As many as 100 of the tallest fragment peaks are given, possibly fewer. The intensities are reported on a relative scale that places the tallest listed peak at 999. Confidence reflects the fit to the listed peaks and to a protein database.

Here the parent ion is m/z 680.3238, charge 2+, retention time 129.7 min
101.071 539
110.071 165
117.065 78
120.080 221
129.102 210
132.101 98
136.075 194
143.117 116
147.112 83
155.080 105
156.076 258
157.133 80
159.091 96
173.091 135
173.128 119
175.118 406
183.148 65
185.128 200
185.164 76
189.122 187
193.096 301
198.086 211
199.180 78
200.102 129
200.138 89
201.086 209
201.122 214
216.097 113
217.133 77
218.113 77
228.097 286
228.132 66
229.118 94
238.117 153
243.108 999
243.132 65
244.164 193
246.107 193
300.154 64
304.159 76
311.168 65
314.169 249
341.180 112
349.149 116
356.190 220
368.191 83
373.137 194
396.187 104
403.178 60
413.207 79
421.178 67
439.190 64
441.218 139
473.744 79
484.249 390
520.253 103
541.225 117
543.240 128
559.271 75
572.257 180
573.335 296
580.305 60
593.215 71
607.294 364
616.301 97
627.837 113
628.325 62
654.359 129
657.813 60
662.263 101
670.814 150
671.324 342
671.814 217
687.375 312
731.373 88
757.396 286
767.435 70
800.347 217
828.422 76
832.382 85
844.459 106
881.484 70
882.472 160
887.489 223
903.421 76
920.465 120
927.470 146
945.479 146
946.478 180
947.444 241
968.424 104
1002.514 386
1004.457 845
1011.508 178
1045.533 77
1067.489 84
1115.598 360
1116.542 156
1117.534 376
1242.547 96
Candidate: [Carbamidomethyl]-ANLGFEVMHER, probability 80%
Neutral mass: 1358.633 Da
Ions assigned:
a1: 101.071
immonium H: 110.071
immonium F: 120.080
y1: 175.118
b2: 243.108
y2: 304.159
b3: 356.190
b4-NH3: 396.187
b4: 413.207
y3: 441.218
y9++: 559.271
y4: 572.257
y10-H2O++: 607.294
y10++: 616.301
y5: 671.324
prec-NH3++: 671.814
y7: 947.444
y8: 1004.457
y9: 1117.534

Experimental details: Proteolysis: trypsin. Measured on Q Exactive (HCD).